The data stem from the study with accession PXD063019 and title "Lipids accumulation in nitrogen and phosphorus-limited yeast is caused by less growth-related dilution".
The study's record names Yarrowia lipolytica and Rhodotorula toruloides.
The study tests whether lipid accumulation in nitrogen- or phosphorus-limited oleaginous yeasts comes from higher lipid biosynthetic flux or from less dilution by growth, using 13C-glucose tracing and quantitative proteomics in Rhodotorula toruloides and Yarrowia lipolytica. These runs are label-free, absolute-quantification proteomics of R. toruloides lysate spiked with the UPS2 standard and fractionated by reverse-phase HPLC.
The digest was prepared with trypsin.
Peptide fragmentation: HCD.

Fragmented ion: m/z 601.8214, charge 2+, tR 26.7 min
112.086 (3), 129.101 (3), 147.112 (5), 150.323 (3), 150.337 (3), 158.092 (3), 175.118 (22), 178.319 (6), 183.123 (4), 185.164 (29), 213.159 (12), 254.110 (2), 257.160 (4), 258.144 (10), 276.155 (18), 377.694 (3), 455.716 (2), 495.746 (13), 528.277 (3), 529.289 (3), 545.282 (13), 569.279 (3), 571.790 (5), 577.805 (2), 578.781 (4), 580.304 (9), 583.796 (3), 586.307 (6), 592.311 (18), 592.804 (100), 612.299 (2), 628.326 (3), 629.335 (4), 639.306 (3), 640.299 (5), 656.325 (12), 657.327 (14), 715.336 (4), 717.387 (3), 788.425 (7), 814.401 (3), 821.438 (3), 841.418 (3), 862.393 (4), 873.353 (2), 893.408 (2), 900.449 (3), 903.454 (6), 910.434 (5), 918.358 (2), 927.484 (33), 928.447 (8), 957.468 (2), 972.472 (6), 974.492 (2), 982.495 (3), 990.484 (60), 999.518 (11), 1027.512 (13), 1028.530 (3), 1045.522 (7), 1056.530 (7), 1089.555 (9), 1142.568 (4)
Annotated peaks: y1 at 147.112, y2 at 276.155, y6 at 717.387, y7 at 788.425, y8 at 903.454, y9 at 990.484, y9++ at 495.746, y10 at 1089.555, y10++ at 545.282, b2 at 213.159, b9 at 927.484, b10 at 1056.530, y1-H2O at 129.101, y2-H2O at 258.144, y9-H2O at 972.472, a2 at 185.164, a10 at 1028.530, immonium R-NH3 at 112.086
ID: IVSDALRGDEK, 99%
Modified residues: none
Formula: C50H87N15O19
Error: -1.7 ppm
Neutral mass: 1201.628 Da
Stretches of unproven order: L6-D9